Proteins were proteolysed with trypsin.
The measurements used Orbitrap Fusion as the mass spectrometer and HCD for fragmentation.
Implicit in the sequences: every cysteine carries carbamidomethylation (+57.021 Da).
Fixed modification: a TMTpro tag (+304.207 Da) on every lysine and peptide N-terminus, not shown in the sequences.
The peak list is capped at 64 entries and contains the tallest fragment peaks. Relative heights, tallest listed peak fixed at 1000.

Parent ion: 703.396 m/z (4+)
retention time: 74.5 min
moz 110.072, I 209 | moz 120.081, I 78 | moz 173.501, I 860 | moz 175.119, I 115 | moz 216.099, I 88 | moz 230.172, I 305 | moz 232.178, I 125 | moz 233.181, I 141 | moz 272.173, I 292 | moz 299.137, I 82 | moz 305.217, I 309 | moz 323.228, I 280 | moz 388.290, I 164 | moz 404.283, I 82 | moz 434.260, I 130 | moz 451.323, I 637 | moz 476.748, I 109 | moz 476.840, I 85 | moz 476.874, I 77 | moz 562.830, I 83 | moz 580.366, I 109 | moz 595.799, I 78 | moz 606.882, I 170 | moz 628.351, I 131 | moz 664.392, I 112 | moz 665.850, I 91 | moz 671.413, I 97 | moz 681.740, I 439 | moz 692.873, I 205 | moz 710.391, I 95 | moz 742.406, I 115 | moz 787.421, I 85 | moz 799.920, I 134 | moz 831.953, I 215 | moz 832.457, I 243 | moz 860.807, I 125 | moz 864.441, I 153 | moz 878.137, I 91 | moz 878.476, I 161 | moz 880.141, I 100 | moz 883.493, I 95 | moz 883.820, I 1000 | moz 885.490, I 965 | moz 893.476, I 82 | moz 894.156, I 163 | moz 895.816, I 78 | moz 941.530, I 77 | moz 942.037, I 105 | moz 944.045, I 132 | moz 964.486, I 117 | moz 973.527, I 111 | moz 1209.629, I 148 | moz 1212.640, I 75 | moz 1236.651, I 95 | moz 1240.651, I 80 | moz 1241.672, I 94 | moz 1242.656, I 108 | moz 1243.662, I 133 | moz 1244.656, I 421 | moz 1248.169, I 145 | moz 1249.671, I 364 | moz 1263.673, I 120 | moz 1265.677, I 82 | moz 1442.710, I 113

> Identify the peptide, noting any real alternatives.
EEEKMEVDEAEKK - secure, 99%

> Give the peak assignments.
305.217 cleaved tag | 434.260 b1 | 451.323 y1 | 562.830 b4^2+ | 606.882 y5^2+ | 628.351 b5^2+ | 664.392 y6^2+ | 692.873 b6^2+ | 742.406 b7^2+ | 787.421 b12^3+ | 799.920 b8^2+ | 864.441 b9^2+ | 964.486 b11^2+

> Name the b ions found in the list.
b1, b4, b5, b6, b7, b8, b9, b11 and b12.

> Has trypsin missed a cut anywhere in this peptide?
2; cleavage was missed after K4 and K12.